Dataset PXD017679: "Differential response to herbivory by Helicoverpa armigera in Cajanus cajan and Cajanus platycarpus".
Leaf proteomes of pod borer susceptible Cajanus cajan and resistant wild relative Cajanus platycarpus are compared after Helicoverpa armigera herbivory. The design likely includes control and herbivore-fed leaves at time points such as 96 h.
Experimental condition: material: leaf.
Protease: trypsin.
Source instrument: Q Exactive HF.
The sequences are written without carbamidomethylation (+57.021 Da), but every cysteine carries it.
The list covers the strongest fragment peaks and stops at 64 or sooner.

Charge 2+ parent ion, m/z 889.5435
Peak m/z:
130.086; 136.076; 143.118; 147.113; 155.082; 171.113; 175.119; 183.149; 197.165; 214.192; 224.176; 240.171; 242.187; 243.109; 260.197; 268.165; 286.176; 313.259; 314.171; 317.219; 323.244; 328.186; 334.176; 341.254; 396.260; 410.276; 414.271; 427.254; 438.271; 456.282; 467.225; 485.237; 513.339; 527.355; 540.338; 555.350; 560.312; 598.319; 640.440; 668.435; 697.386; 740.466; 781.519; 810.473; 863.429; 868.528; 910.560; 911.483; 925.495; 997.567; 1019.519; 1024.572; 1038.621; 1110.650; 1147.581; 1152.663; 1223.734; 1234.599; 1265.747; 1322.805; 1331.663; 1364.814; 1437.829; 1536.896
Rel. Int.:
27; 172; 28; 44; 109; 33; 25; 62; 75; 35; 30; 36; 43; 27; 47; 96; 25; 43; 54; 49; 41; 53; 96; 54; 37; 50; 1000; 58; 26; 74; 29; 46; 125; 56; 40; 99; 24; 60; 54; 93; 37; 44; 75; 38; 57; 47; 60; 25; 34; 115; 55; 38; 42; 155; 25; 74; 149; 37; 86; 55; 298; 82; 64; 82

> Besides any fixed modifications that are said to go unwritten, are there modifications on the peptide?
No.

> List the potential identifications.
{"KIVDVLLEQNIVPGIK": "almost certain"}

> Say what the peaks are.
ion	m/z
y1	147.11
y2	260.20
y3	317.22
y4	414.27
y5	513.34
y7	740.47
y8	868.53
y9	997.57
y10	1110.65
y11	1223.73
y12	1322.81
y13	1437.83
y14	1536.90
b2	242.19
b3	341.25
b4	456.28
b5	555.35
b6	668.44
b7	781.52
b8	910.56
b9	1038.62
b10	1152.66
b11	1265.75
b12	1364.81
y1-17	130.09
y4-18	396.26
b2-18	224.18
b3-18	323.24
b4-18	438.27
a2	214.19
a3	313.26
a5	527.36
a6	640.44
int(GI-28)	143.12
int(PG)	155.08
int(GI)	171.11
int(QN)	243.11
int(PGI)	268.17
int(VDV)	314.17
int(IVD)	328.19
int(IVDV)	427.25
int(LEQN)	485.24